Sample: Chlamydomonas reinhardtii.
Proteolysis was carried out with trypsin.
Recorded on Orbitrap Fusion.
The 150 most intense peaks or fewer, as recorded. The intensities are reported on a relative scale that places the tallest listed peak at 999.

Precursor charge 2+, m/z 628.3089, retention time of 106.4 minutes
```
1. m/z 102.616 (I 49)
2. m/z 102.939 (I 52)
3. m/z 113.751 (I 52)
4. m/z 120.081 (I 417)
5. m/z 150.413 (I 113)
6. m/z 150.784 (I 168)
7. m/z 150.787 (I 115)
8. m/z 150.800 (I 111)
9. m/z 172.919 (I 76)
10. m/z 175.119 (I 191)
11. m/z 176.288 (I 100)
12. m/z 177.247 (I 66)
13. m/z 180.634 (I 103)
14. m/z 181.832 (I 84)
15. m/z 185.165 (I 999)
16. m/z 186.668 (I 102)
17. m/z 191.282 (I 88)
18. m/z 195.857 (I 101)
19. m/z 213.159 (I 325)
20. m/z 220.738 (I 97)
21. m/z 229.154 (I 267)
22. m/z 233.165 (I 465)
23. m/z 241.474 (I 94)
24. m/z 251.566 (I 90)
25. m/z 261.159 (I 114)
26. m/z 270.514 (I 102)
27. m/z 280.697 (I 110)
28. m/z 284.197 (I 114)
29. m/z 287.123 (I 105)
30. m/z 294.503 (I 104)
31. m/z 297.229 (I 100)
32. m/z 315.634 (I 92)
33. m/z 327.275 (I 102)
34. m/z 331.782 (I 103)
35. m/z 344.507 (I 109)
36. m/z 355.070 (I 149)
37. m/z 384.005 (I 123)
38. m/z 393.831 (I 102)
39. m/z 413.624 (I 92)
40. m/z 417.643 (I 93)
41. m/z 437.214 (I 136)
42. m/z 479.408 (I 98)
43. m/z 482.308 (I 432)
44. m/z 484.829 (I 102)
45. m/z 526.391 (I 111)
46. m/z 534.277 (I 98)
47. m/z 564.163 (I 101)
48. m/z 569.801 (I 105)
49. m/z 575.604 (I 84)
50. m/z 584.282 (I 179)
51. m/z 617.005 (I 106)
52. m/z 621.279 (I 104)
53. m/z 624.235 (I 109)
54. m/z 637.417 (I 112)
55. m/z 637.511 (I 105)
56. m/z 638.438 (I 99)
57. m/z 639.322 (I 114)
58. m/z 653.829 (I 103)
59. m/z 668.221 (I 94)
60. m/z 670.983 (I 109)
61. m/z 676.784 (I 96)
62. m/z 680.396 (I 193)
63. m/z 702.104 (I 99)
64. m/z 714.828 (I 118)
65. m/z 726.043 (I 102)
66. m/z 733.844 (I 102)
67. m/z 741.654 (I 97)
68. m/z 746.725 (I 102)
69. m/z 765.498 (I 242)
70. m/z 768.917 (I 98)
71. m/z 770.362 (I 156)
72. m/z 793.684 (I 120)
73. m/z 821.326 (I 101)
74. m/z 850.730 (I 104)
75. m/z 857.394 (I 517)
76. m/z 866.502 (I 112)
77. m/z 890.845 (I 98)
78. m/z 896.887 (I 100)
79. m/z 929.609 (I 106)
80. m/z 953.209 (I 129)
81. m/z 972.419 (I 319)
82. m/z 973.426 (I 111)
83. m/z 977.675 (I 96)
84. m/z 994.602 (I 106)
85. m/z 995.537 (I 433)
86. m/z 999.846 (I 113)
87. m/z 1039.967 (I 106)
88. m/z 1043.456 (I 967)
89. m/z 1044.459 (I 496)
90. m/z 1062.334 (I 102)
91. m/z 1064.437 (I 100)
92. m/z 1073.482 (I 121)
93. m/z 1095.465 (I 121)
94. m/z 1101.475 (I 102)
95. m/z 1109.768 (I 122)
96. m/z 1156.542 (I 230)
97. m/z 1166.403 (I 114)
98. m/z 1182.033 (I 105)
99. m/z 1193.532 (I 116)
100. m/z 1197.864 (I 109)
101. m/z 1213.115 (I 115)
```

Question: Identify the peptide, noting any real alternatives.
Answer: VLADSWFFDR
Confidence in the match: 0.99
Not ruled out: none in contention

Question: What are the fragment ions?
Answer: {"185.165": "a2", "1043.456": "y8", "857.394": "y6", "1044.459": "y8 M+1", "120.081": "imm(F)", "213.159": "b2", "972.419": "y7", "1156.542": "y9", "175.119": "y1", "584.282": "y4", "770.362": "y5", "437.214": "y3", "284.197": "b3", "973.426": "y7 M+1"}

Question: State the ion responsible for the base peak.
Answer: At m/z 185.165 the ion is a2, which denotes the first 2 residues (VL), charge 1+, minus CO.

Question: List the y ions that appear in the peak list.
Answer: y1, y3, y4, y5, y6, y7, y8 and y9.

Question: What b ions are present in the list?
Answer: b2 and b3.

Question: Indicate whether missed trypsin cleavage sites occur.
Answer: No site was missed.